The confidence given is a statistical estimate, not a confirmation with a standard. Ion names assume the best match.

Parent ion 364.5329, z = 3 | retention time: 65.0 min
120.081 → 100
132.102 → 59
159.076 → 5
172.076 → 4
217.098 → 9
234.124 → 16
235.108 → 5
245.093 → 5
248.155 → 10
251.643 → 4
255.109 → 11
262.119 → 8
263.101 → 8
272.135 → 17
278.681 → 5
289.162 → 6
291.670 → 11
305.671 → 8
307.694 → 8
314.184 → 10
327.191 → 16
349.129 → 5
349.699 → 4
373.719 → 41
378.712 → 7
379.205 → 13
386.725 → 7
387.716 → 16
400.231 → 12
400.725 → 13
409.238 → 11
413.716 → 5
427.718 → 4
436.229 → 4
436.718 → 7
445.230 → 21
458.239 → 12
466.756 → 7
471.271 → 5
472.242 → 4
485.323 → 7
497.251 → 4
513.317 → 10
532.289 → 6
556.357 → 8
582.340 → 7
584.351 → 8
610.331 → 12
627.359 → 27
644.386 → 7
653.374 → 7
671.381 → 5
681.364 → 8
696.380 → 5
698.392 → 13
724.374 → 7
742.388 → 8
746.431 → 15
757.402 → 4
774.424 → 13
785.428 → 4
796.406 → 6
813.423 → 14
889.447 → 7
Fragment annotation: 120.08 is imm(F) | 132.10 is y1 | 234.12 is NF-28 internal | 235.11 is FD-28 internal | 248.16 is b4-18^2 | 255.11 is b2-17 | 262.12 is NF internal | 263.10 is FD internal | 272.14 is b2 | 305.67 is b5-17^2 | 314.18 is b5^2 | 378.71 is b6-18^2 | 379.21 is b6-17^2 | 387.72 is b6^2 | 400.23 is b3 | 436.23 is b7-18^2 | 436.72 is b7-17^2 | 445.23 is b7^2 | 472.24 is b8-17^2 | 485.32 is a4 | 513.32 is b4 | 610.33 is b5-17 | 627.36 is b5 | 746.43 is a6 | 757.40 is b6-17 | 774.42 is b6 | 889.45 is b7
Interpretation: DRKINFDAL - very strong
Modifications: none
Precursor mass error: -0.2 ppm
Matched intensity: 58%
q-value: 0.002
Protein match: Bax inhibitor 1 (TMBIM6, P55061)
Location: 5-13

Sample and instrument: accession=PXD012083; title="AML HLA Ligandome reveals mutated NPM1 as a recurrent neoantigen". Sample from Homo sapiens. Sample details: clinical group: acute myeloid leukemia; extract: HLA-bound peptides (immunoprecipitation). A protease was not used on the sample before the peptides were measured. Fragmentation was carried out by HCD.